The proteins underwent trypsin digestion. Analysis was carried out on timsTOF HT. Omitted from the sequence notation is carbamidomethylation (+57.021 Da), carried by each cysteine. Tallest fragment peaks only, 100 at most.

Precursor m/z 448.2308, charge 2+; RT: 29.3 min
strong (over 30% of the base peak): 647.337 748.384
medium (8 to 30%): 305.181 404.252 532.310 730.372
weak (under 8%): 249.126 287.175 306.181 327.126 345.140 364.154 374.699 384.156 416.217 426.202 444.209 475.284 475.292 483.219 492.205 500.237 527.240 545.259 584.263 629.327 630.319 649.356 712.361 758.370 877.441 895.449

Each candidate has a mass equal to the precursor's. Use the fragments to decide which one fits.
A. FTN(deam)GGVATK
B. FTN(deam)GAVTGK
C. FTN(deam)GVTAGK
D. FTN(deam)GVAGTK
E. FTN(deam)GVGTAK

B = FTN(deam)GAVTGK. How many b and y ions match? 7 for A, 10 for B, 7 for C, 8 for D and 7 for E.

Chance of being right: 0.99
Fragment assignments:
305.181  y(3)
404.252  y(4)
475.284  y(5)
532.310  y(6)
647.337  y(7)
748.384  y(8)
374.699  y(8)++
249.126  b(2)
364.154  b(3)
492.205  b(5)
287.175  y(3)-H2O
629.327  y(7)-H2O
630.319  y(7)-NH3
730.372  y(8)-H2O
895.449  parent
345.140  internal-TN(deam)GA